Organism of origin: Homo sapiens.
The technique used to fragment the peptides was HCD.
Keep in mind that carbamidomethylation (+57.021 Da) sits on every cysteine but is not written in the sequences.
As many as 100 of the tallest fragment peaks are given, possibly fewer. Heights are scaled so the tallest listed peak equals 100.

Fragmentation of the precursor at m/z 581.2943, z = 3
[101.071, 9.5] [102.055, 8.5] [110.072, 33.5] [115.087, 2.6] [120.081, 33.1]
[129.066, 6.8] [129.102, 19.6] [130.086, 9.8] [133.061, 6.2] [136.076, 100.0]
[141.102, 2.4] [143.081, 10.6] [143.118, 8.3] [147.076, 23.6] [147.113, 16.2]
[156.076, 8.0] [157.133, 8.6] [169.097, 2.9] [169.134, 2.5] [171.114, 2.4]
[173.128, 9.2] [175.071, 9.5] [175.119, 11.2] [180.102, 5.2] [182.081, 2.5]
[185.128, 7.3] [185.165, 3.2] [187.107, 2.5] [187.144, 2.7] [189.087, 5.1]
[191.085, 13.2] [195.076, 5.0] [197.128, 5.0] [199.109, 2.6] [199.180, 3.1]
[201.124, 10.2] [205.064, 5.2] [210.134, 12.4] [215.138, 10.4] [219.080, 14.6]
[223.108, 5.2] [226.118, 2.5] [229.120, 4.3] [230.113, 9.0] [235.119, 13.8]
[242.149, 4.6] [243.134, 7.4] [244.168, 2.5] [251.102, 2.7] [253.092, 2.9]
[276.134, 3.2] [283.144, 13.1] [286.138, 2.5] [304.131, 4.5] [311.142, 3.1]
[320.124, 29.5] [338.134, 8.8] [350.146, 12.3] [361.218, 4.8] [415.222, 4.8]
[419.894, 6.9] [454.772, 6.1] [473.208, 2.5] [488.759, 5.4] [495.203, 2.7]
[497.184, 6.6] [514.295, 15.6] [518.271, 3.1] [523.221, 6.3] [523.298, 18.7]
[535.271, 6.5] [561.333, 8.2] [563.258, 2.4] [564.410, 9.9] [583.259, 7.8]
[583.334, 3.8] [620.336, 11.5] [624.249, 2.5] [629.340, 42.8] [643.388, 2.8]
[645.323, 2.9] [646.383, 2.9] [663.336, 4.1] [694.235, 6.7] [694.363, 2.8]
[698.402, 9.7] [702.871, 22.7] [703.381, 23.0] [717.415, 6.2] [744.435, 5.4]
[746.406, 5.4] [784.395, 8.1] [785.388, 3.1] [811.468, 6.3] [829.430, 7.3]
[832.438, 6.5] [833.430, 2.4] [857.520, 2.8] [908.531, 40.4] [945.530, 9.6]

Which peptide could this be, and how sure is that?
#1 SSYFPDHPLHSISVR, 99%

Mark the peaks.
imm. H (110.07); imm. F (120.08); imm. Y (136.08); a2+ (147.08); int. SV-H2O (169.10); int. SI-CO (173.13); b2+ (175.07); y1+ (175.12); int. SV (187.11); int. SI (201.12); int. SY-CO (223.11); int. HP (235.12); int. SY (251.10); int. DH (253.09); b3-H2O+ (320.12); b3+ (338.13); int. PDH (350.15); y3+ (361.22); y8++ (454.77); y9-H2O++ (514.30); int. YFPD (523.22); y9++ (523.30); y5+ (561.33); y11-H2O++ (620.34); y11++ (629.34); y12-NH3++ (694.36); y6+ (698.40); y12++ (702.87); y7+ (811.47); y8+ (908.53)

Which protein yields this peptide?
Hepatocyte growth factor receptor (MET, P08581), residues 203 to 217.

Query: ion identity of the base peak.
The identity of the m/z 136.076 peak is imm. Y: the immonium ion of tyrosine.

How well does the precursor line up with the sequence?
The calculated m/z is 581.2934, so the error is +1.5 ppm.

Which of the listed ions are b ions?
b2 and b3.